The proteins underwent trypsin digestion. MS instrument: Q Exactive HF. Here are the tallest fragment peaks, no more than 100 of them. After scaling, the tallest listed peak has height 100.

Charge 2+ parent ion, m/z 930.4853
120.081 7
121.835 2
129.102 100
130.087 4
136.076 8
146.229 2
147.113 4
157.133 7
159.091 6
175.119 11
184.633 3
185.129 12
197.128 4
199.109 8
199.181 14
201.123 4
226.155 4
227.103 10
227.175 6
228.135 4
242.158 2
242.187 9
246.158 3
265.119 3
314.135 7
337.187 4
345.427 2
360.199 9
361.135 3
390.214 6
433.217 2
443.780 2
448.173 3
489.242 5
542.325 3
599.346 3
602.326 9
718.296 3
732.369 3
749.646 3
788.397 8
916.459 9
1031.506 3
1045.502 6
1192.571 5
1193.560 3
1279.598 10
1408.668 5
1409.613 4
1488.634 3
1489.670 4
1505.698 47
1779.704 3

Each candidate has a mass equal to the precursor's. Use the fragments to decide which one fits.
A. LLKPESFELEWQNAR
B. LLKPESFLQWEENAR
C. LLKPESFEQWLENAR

Choice C (LLKPESFEQWLENAR). b and y ions matched: 10 for A, 10 for B and 13 for C.

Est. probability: 0.99
Fragment annotation: 120.081 imm. F, 159.091 imm. W, 175.119 y1, 199.181 a2, 227.175 b2, 246.158 y2, 314.135 internal PES, 360.199 y3, 489.242 y4, 602.326 y5, 788.397 y6, 916.459 y7, 1045.502 y8, 1192.571 y9, 1279.598 y10, 1408.668 y11, 1505.698 y12